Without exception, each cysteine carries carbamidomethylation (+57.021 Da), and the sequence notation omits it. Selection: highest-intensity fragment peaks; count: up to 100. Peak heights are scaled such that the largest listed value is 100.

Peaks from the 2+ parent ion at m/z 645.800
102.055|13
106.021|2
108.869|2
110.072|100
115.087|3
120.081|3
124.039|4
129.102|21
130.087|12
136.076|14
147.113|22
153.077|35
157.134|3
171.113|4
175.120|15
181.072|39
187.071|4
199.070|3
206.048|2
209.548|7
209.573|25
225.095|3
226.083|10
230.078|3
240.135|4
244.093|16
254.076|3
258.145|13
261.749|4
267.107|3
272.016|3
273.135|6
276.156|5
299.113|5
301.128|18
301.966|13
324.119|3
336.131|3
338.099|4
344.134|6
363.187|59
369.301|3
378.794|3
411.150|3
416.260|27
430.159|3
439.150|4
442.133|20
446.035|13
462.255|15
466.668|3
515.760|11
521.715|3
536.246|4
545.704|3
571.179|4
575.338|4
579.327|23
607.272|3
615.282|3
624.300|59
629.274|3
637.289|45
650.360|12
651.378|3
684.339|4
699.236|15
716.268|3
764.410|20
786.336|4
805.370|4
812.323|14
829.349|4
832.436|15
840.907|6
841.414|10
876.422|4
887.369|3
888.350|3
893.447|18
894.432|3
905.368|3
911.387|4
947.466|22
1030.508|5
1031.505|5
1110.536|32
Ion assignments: 102.06 [immonium E], 110.07 [immonium H], 129.10 [y1-H2O], 130.09 [y1-NH3], 136.08 [immonium Y], 147.11 [y1], 153.08 [a1], 181.07 [b1], 258.15 [y2-H2O], 276.16 [y2], 344.13 [b2], 363.19 [y3], 462.26 [y4], 575.34 [y5], 637.29 [prec-NH3(2+)], 699.24 [b5-NH3], 716.27 [b5], 812.32 [b6-NH3], 829.35 [b6], 832.44 [y7], 911.39 [b7-NH3], 947.47 [y8], 1110.54 [y9]
Peptide matches:
* (carb)-HYDEQLVSEK	probable
Modifications: carbamylation on the N-terminus
Molecular formula: C55H83N15O21
Share of listed intensity explained: 52%
Bonds covered: 8 of 9
Observed mass: 1289.585 Da

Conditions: Sample: Arabidopsis thaliana. Conditions of this sample: strain: Columbia-0; genotype: wild type. Protease for the digest: trypsin. Acquired on Q Exactive HF with HCD.